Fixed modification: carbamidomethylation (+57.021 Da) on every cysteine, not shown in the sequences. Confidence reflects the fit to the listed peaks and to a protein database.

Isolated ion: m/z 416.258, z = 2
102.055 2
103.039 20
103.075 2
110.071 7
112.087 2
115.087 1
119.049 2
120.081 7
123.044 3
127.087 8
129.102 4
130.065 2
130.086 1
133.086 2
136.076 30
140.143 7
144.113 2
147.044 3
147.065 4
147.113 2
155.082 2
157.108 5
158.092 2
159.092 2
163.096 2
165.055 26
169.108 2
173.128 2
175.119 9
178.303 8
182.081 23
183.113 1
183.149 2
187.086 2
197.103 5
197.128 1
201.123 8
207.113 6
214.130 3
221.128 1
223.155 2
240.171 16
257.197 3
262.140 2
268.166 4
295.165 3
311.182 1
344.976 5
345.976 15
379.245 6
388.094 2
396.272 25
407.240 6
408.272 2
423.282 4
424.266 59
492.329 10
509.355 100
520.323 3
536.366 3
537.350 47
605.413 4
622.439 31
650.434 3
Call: RGPLIIY
Posterior probability: 95%
Alternative assignments: -
Formula: C40H66N10O9; Theoretical neutral mass: 830.5014 Da; Bonds covered: 5 of 6; Neutral mass: 830.501 Da; Residues whose order the peaks leave open: R1-G2
Ions assigned: 509.355 (a5) | 424.266 (b4) | 537.350 (b5) | 622.439 (a6) | 136.076 (imm. Y) | 396.272 (a4) | 182.081 (y1) | 407.240 (b4-NH3) | 197.103 (b2-NH3) | 268.166 (internal-GPL) | 650.434 (b6) | 214.130 (b2) | 520.323 (b5-NH3) | 295.165 (y2) | 112.087 (imm. R-NH3) | 311.182 (b3)

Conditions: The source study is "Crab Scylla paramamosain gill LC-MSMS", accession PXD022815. This sample is of Scylla paramamosain origin. Digestion of the proteins employed trypsin. Tandem mass spectra were obtained on Orbitrap Fusion Lumos by means of HCD fragmentation.